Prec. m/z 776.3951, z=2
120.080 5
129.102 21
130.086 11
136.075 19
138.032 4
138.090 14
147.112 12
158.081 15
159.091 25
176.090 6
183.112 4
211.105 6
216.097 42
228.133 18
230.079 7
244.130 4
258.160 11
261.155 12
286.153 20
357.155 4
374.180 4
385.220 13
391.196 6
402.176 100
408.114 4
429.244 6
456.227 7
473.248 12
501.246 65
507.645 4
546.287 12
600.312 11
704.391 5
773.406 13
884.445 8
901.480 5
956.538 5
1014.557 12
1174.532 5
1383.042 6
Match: LNYM[Oxidation]IQQVGDINK
Est. probability: 0.99
PTMs: oxidation on M4; Molecular formula: C67H110N18O22S; Error: -0.4 ppm; Bonds covered: 8 of 12; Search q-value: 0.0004; Measured neutral mass: 1550.776 Da
Peaks accounted for:
- 129.102: y1-H2O
- 130.086: y1-NH3
- 136.075: immonium Y
- 147.112: y1
- 211.105: b2-NH3
- 228.133: b2
- 244.130: y2-NH3
- 261.155: y2
- 391.196: b3
- 546.287: y5
- 773.406: y7
- 884.445: y8-NH3
- 901.480: y8
- 1014.557: y9

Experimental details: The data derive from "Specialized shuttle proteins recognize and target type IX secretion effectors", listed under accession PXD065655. Sample organism: Flavobacterium johnsoniae. Conditions of this sample: strain: CJ1827 (streptomycin-resistant derivative of ATCC 17061); material: cell lysate; medium: Casitone Yeast Extract (CYE); extract: anti-GFP co-immunoprecipitation after DSSO cross-linking. The protease here was trypsin. The instrument in this experiment was Q Exactive Plus. Processing: isotope clusters collapsed and converted to charge 1; other peaks left as measured.